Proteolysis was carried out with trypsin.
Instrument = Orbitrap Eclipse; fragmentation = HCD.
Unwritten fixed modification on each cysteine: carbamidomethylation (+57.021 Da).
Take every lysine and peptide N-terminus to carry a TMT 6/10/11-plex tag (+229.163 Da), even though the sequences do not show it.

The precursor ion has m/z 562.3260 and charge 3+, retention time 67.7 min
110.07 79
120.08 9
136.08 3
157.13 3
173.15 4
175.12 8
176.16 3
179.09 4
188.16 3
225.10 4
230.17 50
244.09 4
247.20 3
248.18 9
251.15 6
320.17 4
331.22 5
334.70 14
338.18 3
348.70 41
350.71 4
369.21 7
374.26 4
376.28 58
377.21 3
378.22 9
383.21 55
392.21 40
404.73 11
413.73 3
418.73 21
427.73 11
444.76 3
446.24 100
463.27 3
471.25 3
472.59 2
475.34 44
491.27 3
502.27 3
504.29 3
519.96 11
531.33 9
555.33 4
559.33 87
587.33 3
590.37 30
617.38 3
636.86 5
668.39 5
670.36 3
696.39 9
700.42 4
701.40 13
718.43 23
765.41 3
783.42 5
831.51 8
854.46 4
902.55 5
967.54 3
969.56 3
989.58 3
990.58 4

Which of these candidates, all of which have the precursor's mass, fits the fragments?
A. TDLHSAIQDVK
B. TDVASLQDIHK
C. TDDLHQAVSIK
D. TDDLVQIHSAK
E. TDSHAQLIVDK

A fits best. How many b and y ions match? 17 for A, 3 for B, 3 for C, 3 for D and 4 for E.

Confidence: confident, 99%
Peak labels:
- 110.07: immonium H
- 225.10: int(HS)
- 230.17: tag ion
- 244.09: int(QD)
- 251.15: int(LH)
- 320.17: int(LHS-18)
- 331.22: b1
- 338.18: int(LHS)
- 348.70: b4^2
- 350.71: y4-18^2
- 376.28: y1
- 383.21: b5-18^2
- 392.21: b5^2
- 418.73: b6-18^2
- 427.73: b6^2
- 446.24: b2
- 475.34: y2
- 531.33: a3
- 559.33: b3
- 590.37: y3
- 668.39: a4
- 696.39: b4
- 700.42: y4-18
- 701.40: y4-17
- 718.43: y4
- 765.41: b5-18
- 783.42: b5
- 831.51: y5
- 854.46: b6
- 902.55: y6
- 967.54: b7
- 989.58: y7
- 990.58: y7 iso1